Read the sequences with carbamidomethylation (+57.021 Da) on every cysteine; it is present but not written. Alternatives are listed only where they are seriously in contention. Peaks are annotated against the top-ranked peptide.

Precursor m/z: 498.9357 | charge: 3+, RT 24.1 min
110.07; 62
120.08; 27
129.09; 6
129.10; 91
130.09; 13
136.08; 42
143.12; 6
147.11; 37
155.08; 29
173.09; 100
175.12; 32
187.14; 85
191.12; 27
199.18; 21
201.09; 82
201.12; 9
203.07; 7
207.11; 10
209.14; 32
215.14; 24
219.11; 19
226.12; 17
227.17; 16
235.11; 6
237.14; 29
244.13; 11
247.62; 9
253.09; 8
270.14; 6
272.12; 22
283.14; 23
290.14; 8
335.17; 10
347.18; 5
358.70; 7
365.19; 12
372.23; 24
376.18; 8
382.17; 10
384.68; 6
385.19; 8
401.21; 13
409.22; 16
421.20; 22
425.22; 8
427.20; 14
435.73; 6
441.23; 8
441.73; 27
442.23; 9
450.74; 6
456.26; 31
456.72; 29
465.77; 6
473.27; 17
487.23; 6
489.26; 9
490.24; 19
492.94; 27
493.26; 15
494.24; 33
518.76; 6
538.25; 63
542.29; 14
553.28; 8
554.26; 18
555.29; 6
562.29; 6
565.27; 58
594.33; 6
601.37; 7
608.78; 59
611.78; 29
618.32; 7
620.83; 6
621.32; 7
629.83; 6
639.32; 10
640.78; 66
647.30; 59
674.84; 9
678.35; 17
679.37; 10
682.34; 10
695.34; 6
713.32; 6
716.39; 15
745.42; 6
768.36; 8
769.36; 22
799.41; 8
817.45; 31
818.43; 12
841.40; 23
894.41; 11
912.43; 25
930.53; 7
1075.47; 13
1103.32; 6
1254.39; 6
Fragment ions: 147.11 y1, 372.23 y3, 473.27 y4, 601.37 y5, 716.39 y6, 358.70 y6^2, 817.45 y7, 409.22 y7^2, 930.53 y8, 465.77 y8^2, 629.83 y11^2, 679.37 y12^2, 237.14 b2, 365.19 b3, 494.24 b4, 247.62 b4^2, 565.27 b5, 283.14 b5^2, 678.35 b6, 562.29 b10^2, 674.84 b12^2, 129.10 y1-H2O, 130.09 y1-NH3, 620.83 y11-H2O^2, 621.32 y11-NH3^2, 347.18 b3-H2O, 553.28 b10-H2O^2, 209.14 a2, 492.94 parent-H2O^3, 493.26 parent-NH3^3, 442.23 QEAL internal, 110.07 immonium H
Best match: HVQEALTDKTPQK
Posterior probability: 0.99
Modifications: none; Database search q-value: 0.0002; Species: Pristionchus pacificus; Stretches of unproven order: P11-Q12

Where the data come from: Species in the dataset: Caenorhabditis briggsae and Pristionchus pacificus. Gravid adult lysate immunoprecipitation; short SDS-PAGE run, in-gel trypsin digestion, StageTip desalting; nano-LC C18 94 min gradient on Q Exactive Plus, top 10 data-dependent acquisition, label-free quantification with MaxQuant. Recorded for this sample: material: whole animals (gravid adults); genotype: wild type; treatment: IgG control (rabbit IgG); time: adult; extract: immunoprecipitation. Proteins were digested with trypsin. Mass spectrometer: Q Exactive Plus. Fragmentation method: HCD.